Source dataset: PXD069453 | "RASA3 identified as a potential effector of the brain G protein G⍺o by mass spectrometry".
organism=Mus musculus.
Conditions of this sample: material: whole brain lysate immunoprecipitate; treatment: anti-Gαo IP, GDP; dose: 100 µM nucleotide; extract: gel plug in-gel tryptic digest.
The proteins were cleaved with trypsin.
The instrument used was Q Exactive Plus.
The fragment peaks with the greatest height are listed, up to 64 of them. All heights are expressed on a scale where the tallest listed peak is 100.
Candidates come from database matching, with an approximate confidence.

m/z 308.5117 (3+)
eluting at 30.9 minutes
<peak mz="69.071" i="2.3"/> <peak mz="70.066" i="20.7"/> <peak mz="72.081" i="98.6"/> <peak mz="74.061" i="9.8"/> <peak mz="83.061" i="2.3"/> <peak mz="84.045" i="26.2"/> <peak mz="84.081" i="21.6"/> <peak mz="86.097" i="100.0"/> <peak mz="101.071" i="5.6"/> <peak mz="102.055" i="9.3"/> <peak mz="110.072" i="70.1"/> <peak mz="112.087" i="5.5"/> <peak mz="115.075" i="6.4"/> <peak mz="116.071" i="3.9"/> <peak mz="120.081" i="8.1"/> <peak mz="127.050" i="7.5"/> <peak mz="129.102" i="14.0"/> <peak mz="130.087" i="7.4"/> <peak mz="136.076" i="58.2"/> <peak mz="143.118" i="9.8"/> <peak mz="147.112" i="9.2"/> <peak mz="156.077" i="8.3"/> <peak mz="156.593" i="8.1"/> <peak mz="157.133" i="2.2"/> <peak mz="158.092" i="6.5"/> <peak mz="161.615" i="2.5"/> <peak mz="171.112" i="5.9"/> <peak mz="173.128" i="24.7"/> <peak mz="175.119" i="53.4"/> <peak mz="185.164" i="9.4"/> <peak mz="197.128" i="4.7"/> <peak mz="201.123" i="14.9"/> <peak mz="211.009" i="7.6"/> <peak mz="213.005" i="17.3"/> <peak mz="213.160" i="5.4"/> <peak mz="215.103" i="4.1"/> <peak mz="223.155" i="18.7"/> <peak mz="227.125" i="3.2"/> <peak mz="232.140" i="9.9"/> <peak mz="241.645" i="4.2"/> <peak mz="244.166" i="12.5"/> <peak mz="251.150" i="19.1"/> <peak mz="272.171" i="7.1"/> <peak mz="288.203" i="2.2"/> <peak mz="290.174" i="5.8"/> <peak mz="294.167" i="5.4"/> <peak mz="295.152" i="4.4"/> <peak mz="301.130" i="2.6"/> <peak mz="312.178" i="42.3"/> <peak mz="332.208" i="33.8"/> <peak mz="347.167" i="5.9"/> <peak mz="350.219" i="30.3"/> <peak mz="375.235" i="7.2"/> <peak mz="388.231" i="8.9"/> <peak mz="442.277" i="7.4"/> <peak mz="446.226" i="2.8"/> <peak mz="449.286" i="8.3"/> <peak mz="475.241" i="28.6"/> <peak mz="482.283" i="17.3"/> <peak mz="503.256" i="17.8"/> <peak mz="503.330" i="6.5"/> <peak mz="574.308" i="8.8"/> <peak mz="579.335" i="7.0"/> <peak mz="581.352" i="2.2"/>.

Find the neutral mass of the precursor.
It is 922.513 Da, since (m/z − 1.00728) × 3 gives that value.

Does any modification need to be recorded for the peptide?
No modifications to list.

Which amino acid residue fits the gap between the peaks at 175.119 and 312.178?
Gap of 137.059 observed, consistent with residue mass 137.059 for histidine (H).

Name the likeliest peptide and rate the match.
HIVVYHR
Conf.: almost certain, 99%

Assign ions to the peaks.
Imm-V (72.081), Imm-L/I (86.097), Imm-H (110.072), Imm-R-NH3 (112.087), Imm-Y (136.076), y_2++ (156.593), y_1-NH3 (158.092), y_1 (175.119), internal IV-CO (185.164), internal IV (213.160), a_2 (223.155), b_2 (251.150), y_2-H2O (294.167), y_2-NH3 (295.152), internal YH (301.130), y_2 (312.178), b_3-H2O (332.208), b_3 (350.219), b_4 (449.286), y_3 (475.241), y_4 (574.308)

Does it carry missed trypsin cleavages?
Count: 0.

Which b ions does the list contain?
b2, b3 and b4.